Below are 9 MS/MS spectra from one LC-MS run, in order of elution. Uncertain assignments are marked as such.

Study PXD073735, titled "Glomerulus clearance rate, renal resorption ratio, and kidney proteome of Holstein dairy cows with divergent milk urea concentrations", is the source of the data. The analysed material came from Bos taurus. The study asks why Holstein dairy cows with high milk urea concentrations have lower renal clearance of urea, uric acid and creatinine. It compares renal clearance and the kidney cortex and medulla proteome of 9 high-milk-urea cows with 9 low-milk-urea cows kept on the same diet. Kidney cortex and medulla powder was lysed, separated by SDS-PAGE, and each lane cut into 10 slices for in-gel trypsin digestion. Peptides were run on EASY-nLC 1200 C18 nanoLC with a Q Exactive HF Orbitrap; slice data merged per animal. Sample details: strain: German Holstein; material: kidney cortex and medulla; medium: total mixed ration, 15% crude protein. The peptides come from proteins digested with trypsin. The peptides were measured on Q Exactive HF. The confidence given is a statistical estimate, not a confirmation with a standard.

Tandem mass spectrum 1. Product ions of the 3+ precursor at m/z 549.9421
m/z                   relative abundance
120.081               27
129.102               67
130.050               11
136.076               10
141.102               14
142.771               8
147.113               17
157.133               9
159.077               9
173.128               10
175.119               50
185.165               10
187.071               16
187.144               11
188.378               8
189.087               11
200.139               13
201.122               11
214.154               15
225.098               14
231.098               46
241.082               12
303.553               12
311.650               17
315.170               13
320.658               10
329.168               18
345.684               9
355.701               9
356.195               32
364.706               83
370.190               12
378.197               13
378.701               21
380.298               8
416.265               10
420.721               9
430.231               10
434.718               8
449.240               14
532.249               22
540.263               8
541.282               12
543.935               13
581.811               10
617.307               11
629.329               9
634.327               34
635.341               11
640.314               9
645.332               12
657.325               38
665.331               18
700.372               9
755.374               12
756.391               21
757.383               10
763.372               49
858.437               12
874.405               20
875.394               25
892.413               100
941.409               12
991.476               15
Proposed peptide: RKENEVEEW(diox)QLR
Certainty: 90%
Could also be: none
Theoretical neutral mass: 1646.8012 Da | Intensity explained: 39% | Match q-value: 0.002 | Observed mass: 1646.804 Da
Marked peaks: 892.41 -> y_6, 175.12 -> y_1, 763.37 -> y_5, 657.33 -> b_5, 634.33 -> y_4, 875.39 -> y_6-NH3, 378.70 -> b_6(2+), 756.39 -> b_6, 874.41 -> y_6-H2O, 329.17 -> b_5(2+), 991.48 -> y_7, 543.94 -> precursor-H2O(3+), 370.19 -> b_6-NH3(2+), 617.31 -> y_4-NH3, 416.27 -> y_3, 320.66 -> b_5-NH3(2+), 640.31 -> b_5-NH3, 434.72 -> b_7-NH3(2+)

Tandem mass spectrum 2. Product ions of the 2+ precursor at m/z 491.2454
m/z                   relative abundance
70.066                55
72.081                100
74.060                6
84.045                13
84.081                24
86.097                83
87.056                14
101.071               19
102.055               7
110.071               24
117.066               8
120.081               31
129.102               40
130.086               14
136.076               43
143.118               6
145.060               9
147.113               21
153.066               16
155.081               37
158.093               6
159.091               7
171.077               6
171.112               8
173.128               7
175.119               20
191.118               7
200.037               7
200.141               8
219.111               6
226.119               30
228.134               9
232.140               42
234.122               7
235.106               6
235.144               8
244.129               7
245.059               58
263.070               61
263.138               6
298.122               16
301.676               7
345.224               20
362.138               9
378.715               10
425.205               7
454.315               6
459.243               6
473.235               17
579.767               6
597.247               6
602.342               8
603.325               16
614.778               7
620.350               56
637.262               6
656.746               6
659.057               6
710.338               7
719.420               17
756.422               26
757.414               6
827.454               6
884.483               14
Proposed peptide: (fo)-SM(ox)VQFIGR
Certainty: 90%
Could also be: none
Theoretical neutral mass: 980.4750 Da | Intensity explained: 51% | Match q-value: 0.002 | Observed mass: 980.476 Da
Marked peaks: 72.08 -> immonium V, 86.10 -> immonium L/I, 263.07 -> b_2, 245.06 -> b_2-H2O, 620.35 -> y_5, 232.14 -> y_2, 120.08 -> immonium F, 345.22 -> y_3, 175.12 -> y_1, 101.07 -> immonium Q, 719.42 -> y_6, 603.33 -> y_5-NH3, 84.05 -> immonium Q-NH3, 362.14 -> b_3, 228.13 -> internal VQ, 171.11 -> internal IG, 200.14 -> internal VQ-CO, 158.09 -> y_1-NH3, 459.24 -> precursor-CH4SO(2+), 143.12 -> internal IG-CO, 637.26 -> b_5

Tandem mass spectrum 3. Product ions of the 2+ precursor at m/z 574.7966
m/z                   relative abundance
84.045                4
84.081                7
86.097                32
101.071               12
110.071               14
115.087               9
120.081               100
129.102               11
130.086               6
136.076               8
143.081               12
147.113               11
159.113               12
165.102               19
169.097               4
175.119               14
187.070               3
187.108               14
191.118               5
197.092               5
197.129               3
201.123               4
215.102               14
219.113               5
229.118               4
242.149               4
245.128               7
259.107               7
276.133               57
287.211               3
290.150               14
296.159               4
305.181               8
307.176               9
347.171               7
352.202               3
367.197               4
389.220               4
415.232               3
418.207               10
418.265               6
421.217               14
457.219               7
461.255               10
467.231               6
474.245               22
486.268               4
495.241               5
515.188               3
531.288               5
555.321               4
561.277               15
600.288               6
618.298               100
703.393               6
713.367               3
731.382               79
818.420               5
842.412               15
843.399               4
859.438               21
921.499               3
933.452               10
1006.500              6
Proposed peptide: AAFQLGSPW(ox)R
Certainty: 70%
Could also be: none
Observed mass: 1147.579 Da
Marked peaks: 618.30 -> y_5, 120.08 -> immonium F, 731.38 -> y_6, 276.13 -> internal FQ, 86.10 -> immonium L/I, 474.25 -> y_3, 859.44 -> y_7, 842.41 -> y_7-NH3, 561.28 -> y_4, 421.22 -> y_7-H2O(2+), 290.15 -> b_3, 175.12 -> y_1, 143.08 -> b_2, 101.07 -> immonium Q, 418.21 -> b_4, 115.09 -> a_2, 347.17 -> internal AFQ, 457.22 -> y_3-NH3, 1006.50 -> y_8, 600.29 -> y_5-H2O, 219.11 -> internal AF, 495.24 -> y_8-NH3(2+), 531.29 -> b_5, 191.12 -> internal AF-CO, 242.15 -> internal QL, 84.05 -> immonium Q-NH3, 389.22 -> internal FQL, 713.37 -> y_6-H2O

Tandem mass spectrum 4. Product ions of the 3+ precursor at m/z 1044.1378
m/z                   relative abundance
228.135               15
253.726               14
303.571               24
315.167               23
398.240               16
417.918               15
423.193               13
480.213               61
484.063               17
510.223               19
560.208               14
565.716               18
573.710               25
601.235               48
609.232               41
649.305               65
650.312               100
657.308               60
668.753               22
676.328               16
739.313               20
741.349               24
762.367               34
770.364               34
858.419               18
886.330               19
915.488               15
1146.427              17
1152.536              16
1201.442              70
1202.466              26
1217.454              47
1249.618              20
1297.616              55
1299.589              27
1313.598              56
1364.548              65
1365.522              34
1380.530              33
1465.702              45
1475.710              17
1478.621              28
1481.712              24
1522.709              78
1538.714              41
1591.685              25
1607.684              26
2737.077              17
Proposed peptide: NSMHVDMADEAYLIGPAPSQQSYLSM(ox)EK isolated at M+2
Certainty: 65%
Could also be: NSMHVDM(ox)ADEAYLIGPAPSQQSYLSMEK isolated at M+2, 15%; NSM(ox)HVDMADEAYLIGPAPSQQSYLSMEK isolated at M+2, 10%
Observed mass: 3129.392 Da (M+2 peak)
Marked peaks (top candidate): 1201.44 -> b_11, 1364.55 -> b_12, 657.31 -> y_11(2+), 1313.60 -> y_11, 601.24 -> b_11(2+), 1538.71 -> y_14, 1481.71 -> y_13, 741.35 -> y_13(2+), 739.31 -> b_13(2+), 510.22 -> y_4, 565.72 -> b_10(2+), 423.19 -> y_3

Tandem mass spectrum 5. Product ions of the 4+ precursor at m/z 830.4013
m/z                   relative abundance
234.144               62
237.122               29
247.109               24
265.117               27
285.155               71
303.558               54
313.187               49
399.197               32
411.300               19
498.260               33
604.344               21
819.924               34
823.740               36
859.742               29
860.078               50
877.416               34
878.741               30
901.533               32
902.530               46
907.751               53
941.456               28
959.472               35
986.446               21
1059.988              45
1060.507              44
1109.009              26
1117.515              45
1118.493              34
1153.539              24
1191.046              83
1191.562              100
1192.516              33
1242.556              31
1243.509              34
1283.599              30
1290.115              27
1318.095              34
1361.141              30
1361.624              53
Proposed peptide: NGLNVVSGPVFDSDYDGRYDSLETLKQNSK isolated at M+1
Certainty: 35%
Could also be: none
Observed mass: 3317.576 Da (M+1 peak)
Marked peaks: 1191.05 -> y_20(2+), 285.16 -> b_3, 234.14 -> y_2, 907.75 -> y_24(3+), 860.08 -> y_22(3+) iso1, 313.19 -> internal NVV, 1059.99 -> y_18(2+), 1117.52 -> y_19(2+), 819.92 -> y_14(2+), 498.26 -> b_5, 399.20 -> b_4, 878.74 -> y_23(3+), 1361.14 -> y_24(2+), 859.74 -> y_22(3+), 1109.01 -> y_19-NH3(2+), 604.34 -> y_5

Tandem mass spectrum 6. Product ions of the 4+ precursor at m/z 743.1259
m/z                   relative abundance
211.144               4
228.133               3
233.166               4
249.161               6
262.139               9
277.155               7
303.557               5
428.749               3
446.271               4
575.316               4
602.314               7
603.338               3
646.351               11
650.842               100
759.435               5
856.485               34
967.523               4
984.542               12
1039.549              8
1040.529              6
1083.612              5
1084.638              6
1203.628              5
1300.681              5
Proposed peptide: YLLGNNASENSFQYANVVQPLAETGLR isolated at M+1
Certainty: 80%
Could also be: none
Observed mass: 2968.474 Da (M+1 peak)
Marked peaks: 856.49 -> y_8, 984.54 -> y_9, 646.35 -> y_6, 277.16 -> b_2, 249.16 -> a_2, 1083.61 -> y_10, 759.44 -> y_7, 446.27 -> y_4, 967.52 -> y_9-NH3, 575.32 -> y_5, 428.75 -> y_8(2+)

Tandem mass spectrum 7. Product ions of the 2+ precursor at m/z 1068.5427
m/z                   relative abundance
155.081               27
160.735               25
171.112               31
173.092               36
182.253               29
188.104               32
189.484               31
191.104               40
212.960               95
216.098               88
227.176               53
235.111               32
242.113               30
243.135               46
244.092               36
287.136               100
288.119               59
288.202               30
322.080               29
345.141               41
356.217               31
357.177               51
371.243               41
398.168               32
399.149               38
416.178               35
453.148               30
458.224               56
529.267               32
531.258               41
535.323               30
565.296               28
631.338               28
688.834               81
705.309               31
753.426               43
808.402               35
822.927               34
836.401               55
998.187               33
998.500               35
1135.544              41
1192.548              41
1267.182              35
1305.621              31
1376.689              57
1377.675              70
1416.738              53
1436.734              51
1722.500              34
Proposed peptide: YAVGSAC(pam)IGGGQGIAVIIENTA isolated at M+1
Certainty: 90%
Could also be: none
Theoretical neutral mass: 2134.0729 Da | Intensity explained: 40% | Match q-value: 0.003 | Observed mass: 2135.071 Da (M+1 peak)
Marked peaks: 287.14 -> y_3-H2O, 216.10 -> internal GSA, 288.12 -> y_3-NH3, 1376.69 -> b_15, 836.40 -> b_8, 357.18 -> internal IEN, 1135.54 -> b_12, 1192.55 -> b_13, 345.14 -> internal ENT, 531.26 -> b_6-H2O, 191.10 -> y_2, 173.09 -> y_2-H2O, 808.40 -> a_8, 416.18 -> y_4-H2O, 235.11 -> b_2, 529.27 -> y_5-H2O, 705.31 -> b_7-H2O, 1305.62 -> b_14

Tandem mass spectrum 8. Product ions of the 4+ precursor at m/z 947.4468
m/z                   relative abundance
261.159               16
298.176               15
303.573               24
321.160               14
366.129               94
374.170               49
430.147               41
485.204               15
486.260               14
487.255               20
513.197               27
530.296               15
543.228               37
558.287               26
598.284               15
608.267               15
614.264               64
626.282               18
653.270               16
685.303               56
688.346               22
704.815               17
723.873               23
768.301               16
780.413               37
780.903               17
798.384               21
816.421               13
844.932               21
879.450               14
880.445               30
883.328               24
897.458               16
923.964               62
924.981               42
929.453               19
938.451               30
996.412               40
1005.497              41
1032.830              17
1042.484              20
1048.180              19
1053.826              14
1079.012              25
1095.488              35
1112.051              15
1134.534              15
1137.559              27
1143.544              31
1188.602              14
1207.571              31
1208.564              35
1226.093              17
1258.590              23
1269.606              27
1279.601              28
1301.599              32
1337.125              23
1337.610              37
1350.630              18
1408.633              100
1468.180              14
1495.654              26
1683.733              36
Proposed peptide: SYDFLPEFLASTQEM(ox)YSAELASVDFLRAPEDAR isolated at M+2
Certainty: 98%
Could also be: none
Theoretical neutral mass: 3783.7614 Da | Intensity explained: 41% | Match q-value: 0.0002 | Observed mass: 3785.758 Da (M+2 peak)
Marked peaks: 366.13 -> b_3, 923.96 -> y_17(2+), 374.17 -> internal PEF, 1005.50 -> y_18(2+), 780.41 -> y_14(2+), 1301.60 -> y_23(2+), 1207.57 -> y_21(2+), 1143.54 -> y_20(2+), 880.45 -> y_16(2+), 1269.61 -> y_23-CH4SO(2+), 513.20 -> b_4, 558.29 -> internal PEFLA, 1079.01 -> y_19(2+), 1337.13 -> y_24(2+), 723.87 -> y_13(2+), 688.35 -> y_12(2+), 844.93 -> y_15(2+), 487.26 -> internal FLPE, 929.45 -> y_25(3+), 626.28 -> b_5, 598.28 -> a_5, 1134.53 -> y_20-H2O(2+), 485.20 -> a_4, 608.27 -> b_5-H2O, 1053.83 -> y_28(3+)

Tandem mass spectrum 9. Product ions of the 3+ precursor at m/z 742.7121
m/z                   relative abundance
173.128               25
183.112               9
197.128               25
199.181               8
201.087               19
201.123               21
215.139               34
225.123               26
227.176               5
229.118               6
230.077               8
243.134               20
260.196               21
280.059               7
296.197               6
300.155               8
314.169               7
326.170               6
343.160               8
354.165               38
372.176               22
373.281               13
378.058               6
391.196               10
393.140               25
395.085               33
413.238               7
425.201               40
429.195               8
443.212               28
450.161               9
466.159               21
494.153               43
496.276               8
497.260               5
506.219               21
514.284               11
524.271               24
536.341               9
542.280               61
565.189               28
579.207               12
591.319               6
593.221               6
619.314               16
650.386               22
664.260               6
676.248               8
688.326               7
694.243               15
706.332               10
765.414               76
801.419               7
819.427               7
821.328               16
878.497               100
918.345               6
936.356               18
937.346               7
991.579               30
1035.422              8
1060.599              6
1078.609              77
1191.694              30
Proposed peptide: ELEAVC(triox)QDVLSLLDNYLIK
Certainty: 90%
Could also be: none
Theoretical neutral mass: 2225.1137 Da | Intensity explained: 82% | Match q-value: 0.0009 | Observed mass: 2225.114 Da
Marked peaks: 878.50 -> y_7, 1078.61 -> y_9, 765.41 -> y_6, 542.28 -> b_5, 494.15 -> internal VC(triox)QD, 425.20 -> b_4-H2O, 354.17 -> b_3-H2O, 215.14 -> a_2, 395.09 -> internal C(triox)QD, 1191.69 -> y_10, 991.58 -> y_8, 443.21 -> b_4, 225.12 -> b_2-H2O, 173.13 -> internal LS-CO, 393.14 -> internal DNY, 524.27 -> b_5-H2O, 650.39 -> y_5, 372.18 -> b_3, 506.22 -> internal LDNY, 260.20 -> y_2, 201.12 -> internal LS, 243.13 -> b_2, 201.09 -> internal EA, 936.36 -> b_8, 821.33 -> b_7, 373.28 -> y_3, 514.28 -> a_5, 391.20 -> internal NYL, 183.11 -> internal LS-H2O, 536.34 -> y_4, 450.16 -> internal AVC(triox)Q, 343.16 -> internal QDV, 1035.42 -> b_9, 230.08 -> internal DN, 199.18 -> internal LL-CO, 300.16 -> internal EAV, 314.17 -> internal LEA, 280.06 -> internal C(triox)Q, 413.24 -> internal LEAV, 918.35 -> b_8-H2O, 229.12 -> internal LD, 1060.60 -> y_9-H2O, 227.18 -> internal LL